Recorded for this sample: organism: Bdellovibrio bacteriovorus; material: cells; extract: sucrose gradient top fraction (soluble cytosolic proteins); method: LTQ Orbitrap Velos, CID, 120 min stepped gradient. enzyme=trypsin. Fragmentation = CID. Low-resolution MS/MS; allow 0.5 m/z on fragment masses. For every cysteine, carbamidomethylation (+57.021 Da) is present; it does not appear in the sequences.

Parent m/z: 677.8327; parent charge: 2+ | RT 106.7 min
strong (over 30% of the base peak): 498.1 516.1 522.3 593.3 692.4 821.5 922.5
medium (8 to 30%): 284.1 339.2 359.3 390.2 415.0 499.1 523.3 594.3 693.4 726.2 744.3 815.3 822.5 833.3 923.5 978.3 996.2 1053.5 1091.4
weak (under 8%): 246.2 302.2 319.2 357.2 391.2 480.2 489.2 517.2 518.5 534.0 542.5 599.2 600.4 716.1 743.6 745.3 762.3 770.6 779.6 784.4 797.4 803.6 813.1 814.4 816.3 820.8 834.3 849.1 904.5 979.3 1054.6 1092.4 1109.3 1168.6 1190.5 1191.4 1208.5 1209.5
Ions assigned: y_2+ (246.2) | b_3-H2O+ (284.1) | b_3+ (302.2) | y_3+ (359.3) | b_4-H2O+ (415.0) | b_5-H2O+ (516.1) | y_4+ (522.3) | y_4+ iso1 (523.3) | b_5+ (534.0) | y_5+ (593.3) | y_5+ iso1 (594.3) | y_6+ (692.4) | y_6+ iso1 (693.4) | b_7-H2O+ (744.3) | b_7-H2O+ iso1 (745.3) | b_7+ (762.3) | b_8-H2O+ (815.3) | b_8-H2O+ iso1 (816.3) | y_7+ (821.5) | y_7+ iso1 (822.5) | b_8+ (833.3) | b_8+ iso1 (834.3) | y_8-H2O+ (904.5) | y_8+ (922.5) | y_8+ iso1 (923.5) | b_9-H2O+ (978.3) | b_9-H2O+ iso1 (979.3) | y_9+ (1053.5) | y_9+ iso1 (1054.6) | b_10-H2O+ (1091.4) | b_10-H2O+ iso1 (1092.4) | y_10+ (1168.6) | b_11-H2O+ (1190.5) | b_11-H2O+ iso1 (1191.4) | b_11+ (1208.5) | b_11+ iso1 (1209.5)
Best match: EGDMTEVAYIVK
Assignment confidence: 99%
Next best: none in contention
Elemental formula: C59H95N13O21S
Theoretical neutral mass: 1353.6486 Da
Error: +1.6 ppm
Matched intensity: 74%
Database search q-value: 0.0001
From protein: Transcriptional regulator (B9G79_02165, A0A1Z3N4Q6)
Position in protein: 153-164
Organism: Bdellovibrio bacteriovorus